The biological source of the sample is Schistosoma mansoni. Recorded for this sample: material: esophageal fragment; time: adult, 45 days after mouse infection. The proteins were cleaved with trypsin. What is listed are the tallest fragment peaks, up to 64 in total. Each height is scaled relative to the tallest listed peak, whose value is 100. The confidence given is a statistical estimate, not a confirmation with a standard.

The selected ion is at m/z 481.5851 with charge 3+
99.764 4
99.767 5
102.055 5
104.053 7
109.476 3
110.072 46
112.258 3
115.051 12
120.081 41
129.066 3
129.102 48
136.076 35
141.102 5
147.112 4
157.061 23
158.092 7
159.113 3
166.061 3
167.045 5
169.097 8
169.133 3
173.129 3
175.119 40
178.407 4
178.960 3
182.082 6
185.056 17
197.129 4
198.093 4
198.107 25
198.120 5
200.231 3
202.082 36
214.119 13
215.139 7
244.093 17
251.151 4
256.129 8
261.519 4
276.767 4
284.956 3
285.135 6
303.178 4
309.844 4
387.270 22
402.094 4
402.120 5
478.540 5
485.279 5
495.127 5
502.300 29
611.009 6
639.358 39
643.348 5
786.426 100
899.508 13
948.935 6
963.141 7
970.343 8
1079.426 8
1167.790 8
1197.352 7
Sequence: SNVNEIFHDLVR [0.99]
Mods: none
Elemental formula: C63H99N19O20
Precursor mass error: +1.4 ppm
Backbone bonds with an ion: 7 of 11
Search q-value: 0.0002
Neutral mass: 1441.733 Da
Interpreted peaks: immonium E at 102.055 | immonium H at 110.072 | immonium F at 120.081 | y1-NH3 at 158.092 | y1 at 175.119 | b2-NH3 at 185.056 | b2 at 202.082 | internal NV at 214.119 | internal NE at 244.093 | internal FH at 285.135 | y3 at 387.270 | y4 at 502.300 | y5 at 639.358 | y6 at 786.426 | y7 at 899.508